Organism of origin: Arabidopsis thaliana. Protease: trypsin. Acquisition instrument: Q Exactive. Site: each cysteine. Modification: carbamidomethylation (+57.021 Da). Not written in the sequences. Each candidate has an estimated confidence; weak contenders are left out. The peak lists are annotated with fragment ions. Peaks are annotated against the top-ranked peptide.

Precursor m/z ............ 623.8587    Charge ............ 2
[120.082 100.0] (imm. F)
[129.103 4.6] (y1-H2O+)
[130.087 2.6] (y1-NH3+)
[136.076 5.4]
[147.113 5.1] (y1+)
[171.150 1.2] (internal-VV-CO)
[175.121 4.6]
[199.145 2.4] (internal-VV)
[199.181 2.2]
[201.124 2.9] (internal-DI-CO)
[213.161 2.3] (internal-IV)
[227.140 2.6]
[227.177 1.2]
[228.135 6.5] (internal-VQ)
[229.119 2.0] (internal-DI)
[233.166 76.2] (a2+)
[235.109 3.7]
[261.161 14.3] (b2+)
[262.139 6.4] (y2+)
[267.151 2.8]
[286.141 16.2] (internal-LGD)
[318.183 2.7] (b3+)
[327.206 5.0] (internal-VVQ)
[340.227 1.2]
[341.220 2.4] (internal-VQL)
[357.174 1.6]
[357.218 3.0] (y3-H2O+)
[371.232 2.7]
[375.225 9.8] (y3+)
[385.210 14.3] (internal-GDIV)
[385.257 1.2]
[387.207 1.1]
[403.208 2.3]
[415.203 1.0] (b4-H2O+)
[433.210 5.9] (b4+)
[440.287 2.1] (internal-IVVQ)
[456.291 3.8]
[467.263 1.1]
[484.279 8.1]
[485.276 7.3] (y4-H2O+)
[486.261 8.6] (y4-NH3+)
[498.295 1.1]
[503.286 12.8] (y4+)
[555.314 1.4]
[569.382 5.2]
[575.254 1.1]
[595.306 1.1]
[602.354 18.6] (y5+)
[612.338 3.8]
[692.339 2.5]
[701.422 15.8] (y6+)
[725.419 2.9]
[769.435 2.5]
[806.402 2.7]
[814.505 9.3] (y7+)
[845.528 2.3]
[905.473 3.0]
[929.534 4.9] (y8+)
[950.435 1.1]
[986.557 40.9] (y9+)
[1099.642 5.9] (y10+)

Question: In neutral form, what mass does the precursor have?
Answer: Evaluating 2 × (m/z − 1.00728) gives 1245.703 Da.

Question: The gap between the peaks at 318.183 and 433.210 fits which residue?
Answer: Delta = 115.027; match: aspartate (D) (residue mass 115.027).

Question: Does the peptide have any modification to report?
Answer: No reportable modification.

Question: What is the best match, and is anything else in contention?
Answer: {"FLGDIVVQLDK": "99%"}

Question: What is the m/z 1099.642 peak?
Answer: That peak, m/z 1099.642, is y10+: the last 10 residues (LGDIVVQLDK), charge 1+.

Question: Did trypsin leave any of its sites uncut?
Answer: None present.

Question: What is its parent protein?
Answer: Puromycin-sensitive aminopeptidase (MPA1, Q8H0S9), residues 819 to 829 (other genes whose proteins hold it: 5).